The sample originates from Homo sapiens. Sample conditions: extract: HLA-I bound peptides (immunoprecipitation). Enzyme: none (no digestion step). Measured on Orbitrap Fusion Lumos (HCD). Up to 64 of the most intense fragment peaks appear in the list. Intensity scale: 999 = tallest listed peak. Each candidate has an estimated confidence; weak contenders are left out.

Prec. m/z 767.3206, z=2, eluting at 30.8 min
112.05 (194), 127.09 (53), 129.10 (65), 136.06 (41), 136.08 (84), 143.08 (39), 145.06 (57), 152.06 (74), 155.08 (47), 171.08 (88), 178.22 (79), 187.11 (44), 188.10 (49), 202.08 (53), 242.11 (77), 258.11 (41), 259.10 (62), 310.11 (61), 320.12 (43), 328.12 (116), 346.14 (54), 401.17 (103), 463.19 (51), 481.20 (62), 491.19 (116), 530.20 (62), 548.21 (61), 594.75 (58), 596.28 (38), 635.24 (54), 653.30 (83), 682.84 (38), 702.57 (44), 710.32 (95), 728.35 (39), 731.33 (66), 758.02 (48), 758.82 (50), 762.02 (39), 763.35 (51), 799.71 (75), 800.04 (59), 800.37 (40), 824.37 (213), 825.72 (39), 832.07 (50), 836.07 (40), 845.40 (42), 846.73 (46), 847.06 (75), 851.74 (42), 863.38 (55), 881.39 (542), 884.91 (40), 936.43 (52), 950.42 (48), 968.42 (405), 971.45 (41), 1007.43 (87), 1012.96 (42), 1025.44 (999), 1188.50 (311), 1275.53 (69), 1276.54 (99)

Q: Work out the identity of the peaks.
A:
596.28: y6
653.30: y7
710.32: y8
824.37: y10
881.39: y11
968.42: y12
1025.44: y13
1188.50: y14
594.75: y14 2+
1275.53: y15
145.06: b2
202.08: b3
259.10: b4
346.14: b5
863.38: y11-H2O
950.42: y12-H2O
1007.43: y13-H2O
328.12: b5-H2O
491.19: b6-H2O
548.21: b7-H2O
635.24: b8-H2O
136.08: immonium Y
1276.54: y15 iso1

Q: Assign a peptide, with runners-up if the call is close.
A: SGGGSYGSGGGGGGGRGSY 99%

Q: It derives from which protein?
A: Keratin, type II cytoskeletal 1 (KRT1, P04264), residues 534 to 552.

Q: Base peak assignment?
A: You are looking at y13 at m/z 1025.44, which corresponds to the last 13 residues (GSGGGGGGGRGSY), charge 1+.

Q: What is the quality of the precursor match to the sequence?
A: The calculated m/z is 767.3193, so the error is +1.7 ppm.

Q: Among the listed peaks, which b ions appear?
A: b2, b3, b4 and b5.